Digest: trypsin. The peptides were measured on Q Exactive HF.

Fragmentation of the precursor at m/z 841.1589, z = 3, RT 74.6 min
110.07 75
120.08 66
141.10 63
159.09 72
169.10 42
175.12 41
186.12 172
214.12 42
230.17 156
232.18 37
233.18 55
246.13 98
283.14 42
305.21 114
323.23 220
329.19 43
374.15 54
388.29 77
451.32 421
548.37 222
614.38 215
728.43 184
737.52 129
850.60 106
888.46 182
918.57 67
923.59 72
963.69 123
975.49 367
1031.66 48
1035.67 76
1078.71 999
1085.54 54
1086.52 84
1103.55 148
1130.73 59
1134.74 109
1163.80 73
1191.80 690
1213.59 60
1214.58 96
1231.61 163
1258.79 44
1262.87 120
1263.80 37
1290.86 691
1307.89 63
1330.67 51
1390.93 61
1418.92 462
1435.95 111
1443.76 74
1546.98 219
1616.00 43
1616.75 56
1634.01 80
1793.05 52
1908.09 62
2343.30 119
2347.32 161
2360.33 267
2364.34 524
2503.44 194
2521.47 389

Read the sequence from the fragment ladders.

A neutral mass of 2520.455 Da follows from the precursor at m/z 841.1589 with charge 3+.

y series (read from the C-terminus; start 19.018, water plus a proton):
y1 451.32: +432.30 = K(+304.21)
y2 614.38: +163.06 = Y
y3 728.43: +114.05 = N
y4 888.46: +160.03 = C(+57.02)
y5 975.49: +87.03 = S
y6 1103.55: +128.06 = Q
y7 1231.61: +128.06 = Q
y8 1330.67: +99.06 = V
y9 1443.76: +113.09 = L/I
Step from the last y ion to MH+: 1077.70 = residues left unassigned

Reading the b ions from the N-terminus, with a proton (1.007) as the start:
b1 737.52: +736.51 = K(+304.21) with the terminal +304.21
b2 850.60: +113.08 = L/I
b3 963.69: +113.09 = L/I
b4 1078.71: +115.02 = D
b5 1191.80: +113.09 = L/I
b6 1290.86: +99.06 = V
b7 1418.92: +128.06 = Q
b8 1546.98: +128.06 = Q
b9 1634.01: +87.03 = S
b11 1908.09: +274.08 = possibly C(+57.02) + N
Subtracting water and the last b ion from MH+: 595.36 = possibly K(+304.21) + Y

Peptide match (tmtpro)-K(tmtpro)LLDLVQQSC(cam)NYK(tmtpro); calc. mass 2520.456 Da. Telling L from I takes more than these masses.

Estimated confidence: 99%
Marked peaks: 451.32 y1 +K(tmtpro), 614.38 y2 +Y, 728.43 y3 +N, 888.46 y4 +C(cam), 975.49 y5 +S, 1103.55 y6 +Q, 1231.61 y7 +Q, 1330.67 y8 +V, 1443.76 y9 +L, 737.52 b1 +(tmtpro)-K(tmtpro), 850.60 b2 +L, 963.69 b3 +L, 1078.71 b4 +D, 1191.80 b5 +L, 1290.86 b6 +V, 1418.92 b7 +Q, 1546.98 b8 +Q, 1634.01 b9 +S, 1908.09 b11 +C(cam)N, 1085.54 y6-H2O, 1086.52 y6-NH3, 1213.59 y7-H2O, 1214.58 y7-NH3, 1616.00 b9-H2O, 1163.80 a5, 1262.87 a6, 1390.93 a7, 2521.47 parent, 305.21 whole tag